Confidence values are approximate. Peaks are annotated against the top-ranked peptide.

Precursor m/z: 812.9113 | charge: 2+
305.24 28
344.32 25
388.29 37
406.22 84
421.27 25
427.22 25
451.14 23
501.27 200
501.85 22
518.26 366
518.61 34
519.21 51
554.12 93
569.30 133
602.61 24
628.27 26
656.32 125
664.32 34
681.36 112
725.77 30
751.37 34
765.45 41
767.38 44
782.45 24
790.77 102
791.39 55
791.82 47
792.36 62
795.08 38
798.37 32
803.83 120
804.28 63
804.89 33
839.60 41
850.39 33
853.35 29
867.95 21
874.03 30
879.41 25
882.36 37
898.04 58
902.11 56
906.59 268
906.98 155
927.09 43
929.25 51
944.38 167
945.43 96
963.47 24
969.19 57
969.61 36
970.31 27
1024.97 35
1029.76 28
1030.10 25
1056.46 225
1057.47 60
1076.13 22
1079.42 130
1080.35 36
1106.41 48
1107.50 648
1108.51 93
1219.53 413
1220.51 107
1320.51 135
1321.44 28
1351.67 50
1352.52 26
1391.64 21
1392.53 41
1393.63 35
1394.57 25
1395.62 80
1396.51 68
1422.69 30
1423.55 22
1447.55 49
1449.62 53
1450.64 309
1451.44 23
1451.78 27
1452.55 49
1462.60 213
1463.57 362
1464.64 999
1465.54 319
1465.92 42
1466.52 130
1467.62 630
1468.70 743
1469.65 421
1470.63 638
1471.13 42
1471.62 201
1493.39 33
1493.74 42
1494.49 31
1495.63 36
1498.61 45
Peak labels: 406.22 (b1); 421.27 (y3); 501.27 (y4-NH3); 518.26 (y4); 569.30 (b2); 628.27 (a3); 656.32 (b3); 664.32 (y5-NH3); 681.36 (y5); 791.39 (y6-H2O); 792.36 (y6-NH3); 798.37 (b4-H2O); 803.83 (parent-H2O++); 944.38 (b5); 945.43 (b5 M+1); 1056.46 (y8); 1057.47 (y8 M+1); 1079.42 (a6); 1107.50 (b6); 1108.51 (b6 M+1); 1219.53 (y9); 1220.51 (y9 M+1); 1351.67 (b8); 1352.52 (b8 M+1); 1422.69 (a9); 1450.64 (b9)
Putative peptide: (tmtpro)-TYSC(cam)QYPFVR
Confidence: 0.99
Modified residues: a TMTpro tag on the N-terminus and carbamidomethylation on C4; Theoretical neutral mass: 1623.8040 Da; Bonds covered: 8 of 9; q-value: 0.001

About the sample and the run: Species of origin: Macaca mulatta. Sample conditions: run type: fraction series; material: seminal fluid; mixed conditions: pre-THC, moderate THC, heavy THC and post-discontinuation samples plus pooled reference. The protease here was trypsin. What were the spectra measured on? Orbitrap Fusion. Fragments were measured at unit resolution, so match them within 0.5 m/z.